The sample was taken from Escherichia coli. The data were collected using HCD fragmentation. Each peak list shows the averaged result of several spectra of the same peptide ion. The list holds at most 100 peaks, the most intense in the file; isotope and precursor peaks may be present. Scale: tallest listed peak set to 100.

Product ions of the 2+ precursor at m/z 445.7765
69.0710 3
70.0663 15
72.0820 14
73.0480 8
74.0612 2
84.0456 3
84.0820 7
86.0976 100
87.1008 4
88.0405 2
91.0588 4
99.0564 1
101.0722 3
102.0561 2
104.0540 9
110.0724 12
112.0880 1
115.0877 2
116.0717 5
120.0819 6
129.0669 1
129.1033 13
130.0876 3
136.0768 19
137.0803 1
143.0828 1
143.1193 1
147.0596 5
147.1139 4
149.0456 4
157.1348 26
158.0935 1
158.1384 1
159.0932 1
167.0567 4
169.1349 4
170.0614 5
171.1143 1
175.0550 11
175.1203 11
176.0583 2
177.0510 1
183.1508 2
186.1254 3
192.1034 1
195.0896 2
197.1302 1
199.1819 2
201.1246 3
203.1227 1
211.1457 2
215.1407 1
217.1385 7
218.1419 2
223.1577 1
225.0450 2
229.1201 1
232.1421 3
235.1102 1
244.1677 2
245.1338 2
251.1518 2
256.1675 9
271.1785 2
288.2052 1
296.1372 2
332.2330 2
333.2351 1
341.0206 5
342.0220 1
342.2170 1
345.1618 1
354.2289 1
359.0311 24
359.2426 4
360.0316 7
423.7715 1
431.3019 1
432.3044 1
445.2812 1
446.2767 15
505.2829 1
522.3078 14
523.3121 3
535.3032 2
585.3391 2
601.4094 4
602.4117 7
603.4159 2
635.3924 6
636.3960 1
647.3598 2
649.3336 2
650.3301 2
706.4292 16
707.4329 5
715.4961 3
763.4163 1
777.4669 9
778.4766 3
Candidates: {"IAAIYALR": "99%"}
Mods: none
Bonds covered: 7 of 7
Stretches of unproven order: none
Assigned peaks:
- y1, 175.1203
- y2, 288.2052
- y3, 359.2426
- y4, 522.3078
- y5, 635.3924
- y6, 706.4292
- y7, 777.4669
- b3, 256.1675
- y1-NH3, 158.0935
- y2-NH3, 271.1785
- y3-NH3, 342.2170
- y4-NH3, 505.2829
- b6-H2O, 585.3391
- a2, 157.1348
- int(AA-CO), 115.0877
- int(AA), 143.0828
- int(YA), 235.1102
- imm. L/I, 86.0976
- imm. R-NH3, 112.0880
- imm. Y, 136.0768
- imm. L/I iso1, 87.1008
- imm. Y iso1, 137.0803
- a2 iso1, 158.1384
- y4 iso1, 523.3121
- y5 iso1, 636.3960
- y6 iso1, 707.4329
- y7 iso1, 778.4766